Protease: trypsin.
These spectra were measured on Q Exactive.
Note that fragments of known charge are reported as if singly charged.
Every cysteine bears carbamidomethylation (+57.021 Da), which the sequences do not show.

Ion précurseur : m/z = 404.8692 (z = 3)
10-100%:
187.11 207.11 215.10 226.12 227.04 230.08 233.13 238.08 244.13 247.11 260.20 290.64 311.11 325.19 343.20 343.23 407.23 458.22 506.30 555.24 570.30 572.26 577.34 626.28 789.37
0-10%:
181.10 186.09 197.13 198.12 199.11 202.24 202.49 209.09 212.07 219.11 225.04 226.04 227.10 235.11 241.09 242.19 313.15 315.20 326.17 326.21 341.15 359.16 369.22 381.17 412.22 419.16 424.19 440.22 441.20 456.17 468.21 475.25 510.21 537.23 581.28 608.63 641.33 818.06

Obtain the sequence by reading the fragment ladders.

The precursor m/z of 404.8692 at charge 3+ translates to a neutral mass of 1211.586 Da.

y ladder from the C-terminus, baseline water + proton = 19.018:
y2 260.20: +241.18 = a gap that fits K + L/I (order open)
y3 407.23: +147.03 = M(+15.99)
y4 570.30: +163.07 = Y
y5 641.33: +71.03 = A
Gap between the last y ion and the whole peptide (MH+): 571.26 = residues left unassigned

b-ion series, N-terminus onward, starting at 1.007 (a proton):
b2 244.13: +243.12 = a gap that fits D + K, or R + S (order open)
b3 343.20: +99.07 = V
b4 458.22: +115.02 = D
b5 572.26: +114.04 = N

Sequence with mass gaps: {243.12}VDNAYM[+15.9949]{241.18}.

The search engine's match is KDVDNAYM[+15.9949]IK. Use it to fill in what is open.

- KD: calculated 243.122, observed 243.12
- IK: calculated 241.179, observed 241.18
The whole peptide comes to 1211.586 Da, against 1211.586 measured.

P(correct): 0.99
Fragment assignments: {"y3": 407.23, "y4-CH4SO": 506.30, "y4": 570.30, "b4": 458.22, "b3": 343.20, "y2": 260.20, "b5-NH3": 555.24, "y3-CH4SO": 343.23, "b2": 244.13, "int(YM[+15.9949])": 311.11, "int(DV-CO)": 187.11, "b5": 572.26, "b2-H2O": 226.12, "b3-H2O": 325.19, "y5-CH4SO": 577.34, "int(AY-CO)": 207.11, "b6-NH3": 626.28, "int(DV)": 215.10, "b4-H2O": 440.22, "b4-NH3": 441.20, "b2-NH3": 227.10, "a3": 315.20, "int(YM[+15.9949]I)": 424.19, "b6-H2O^2+": 313.15, "y5": 641.33, "b3-NH3": 326.17, "y2-H2O": 242.19, "int(NA)": 186.09, "int(AY)": 235.11}